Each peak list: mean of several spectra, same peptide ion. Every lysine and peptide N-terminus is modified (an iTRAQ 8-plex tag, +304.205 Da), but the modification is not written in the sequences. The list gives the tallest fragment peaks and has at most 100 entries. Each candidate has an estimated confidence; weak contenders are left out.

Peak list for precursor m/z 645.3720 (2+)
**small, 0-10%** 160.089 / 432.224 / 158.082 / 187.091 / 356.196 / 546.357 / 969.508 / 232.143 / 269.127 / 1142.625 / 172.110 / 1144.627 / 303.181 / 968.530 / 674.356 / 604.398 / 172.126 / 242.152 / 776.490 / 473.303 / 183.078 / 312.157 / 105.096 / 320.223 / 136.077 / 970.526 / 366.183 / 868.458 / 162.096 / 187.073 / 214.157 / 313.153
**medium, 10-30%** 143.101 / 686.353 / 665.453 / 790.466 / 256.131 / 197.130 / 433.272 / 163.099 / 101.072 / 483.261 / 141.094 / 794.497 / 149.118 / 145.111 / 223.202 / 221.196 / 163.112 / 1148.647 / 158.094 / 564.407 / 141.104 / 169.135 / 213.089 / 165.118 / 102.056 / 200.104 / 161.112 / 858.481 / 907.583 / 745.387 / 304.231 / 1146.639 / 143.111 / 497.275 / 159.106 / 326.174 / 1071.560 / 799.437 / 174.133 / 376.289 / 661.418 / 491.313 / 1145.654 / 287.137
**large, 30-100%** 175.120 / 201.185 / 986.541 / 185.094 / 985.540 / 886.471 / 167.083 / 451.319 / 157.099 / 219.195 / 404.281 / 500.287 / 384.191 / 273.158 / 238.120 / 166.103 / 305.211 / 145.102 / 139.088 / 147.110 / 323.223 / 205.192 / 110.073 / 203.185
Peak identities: y1 (175.120); y4 (500.287); y6 (686.353); y7 (799.437); y8 (886.471); b1 (404.281); b2 (491.313); b3 (604.398); b4 (661.418); b5 (790.466); y1-17 (158.094); y2-17 (287.137); y4-17 (483.261); y8-18 (868.458); b2-18 (473.303); a1 (376.289); imm(E) (102.056); tag ion (305.211)
Ranking:
#1 VSLGEPVER: 99%
PTMs: only the fixed ones | Formula: C49[13C]7H96N15[15N]O18 | Protein's organism: Escherichia coli | Residues the ladder does not order: P6-E8

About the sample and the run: The material is from Escherichia coli. Spectra were acquired by HCD fragmentation.